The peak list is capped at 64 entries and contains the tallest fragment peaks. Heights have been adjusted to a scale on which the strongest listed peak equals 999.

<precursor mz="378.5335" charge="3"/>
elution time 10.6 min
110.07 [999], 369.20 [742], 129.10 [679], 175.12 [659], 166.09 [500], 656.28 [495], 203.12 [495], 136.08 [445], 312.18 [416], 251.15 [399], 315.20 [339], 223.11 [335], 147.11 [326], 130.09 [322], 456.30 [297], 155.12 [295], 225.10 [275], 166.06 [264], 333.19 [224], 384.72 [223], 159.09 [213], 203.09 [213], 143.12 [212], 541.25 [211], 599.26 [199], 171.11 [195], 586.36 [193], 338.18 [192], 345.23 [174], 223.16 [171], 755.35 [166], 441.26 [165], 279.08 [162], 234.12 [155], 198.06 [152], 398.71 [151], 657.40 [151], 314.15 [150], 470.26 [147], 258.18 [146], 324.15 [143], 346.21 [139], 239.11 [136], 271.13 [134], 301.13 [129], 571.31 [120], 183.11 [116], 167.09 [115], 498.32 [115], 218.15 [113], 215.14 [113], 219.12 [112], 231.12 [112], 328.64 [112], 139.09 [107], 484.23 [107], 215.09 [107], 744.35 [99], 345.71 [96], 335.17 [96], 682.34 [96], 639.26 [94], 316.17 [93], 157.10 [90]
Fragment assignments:
y1 147.11
y2 333.19
y3 470.26
y4 571.31
y6++ 398.71
b2 251.15
b3 338.18
y1-H2O 129.10
y1-NH3 130.09
y2-NH3 316.17
y5-NH3 682.34
a2 223.16
imm. H 110.07
imm. W 159.09
Interpretation: LHSPQTHWK
Estimated probability: 99%
Modified residues: none; Precursor error: +0.8 ppm; Bond coverage: 6 of 8; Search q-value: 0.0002; Species: Homo sapiens

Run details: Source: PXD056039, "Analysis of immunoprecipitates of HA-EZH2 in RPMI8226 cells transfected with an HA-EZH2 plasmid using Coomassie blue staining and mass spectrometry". The sample under study is from Homo sapiens. For digestion, trypsin was used. Mass spectrometer: LTQ Orbitrap. Fragmentation method: HCD.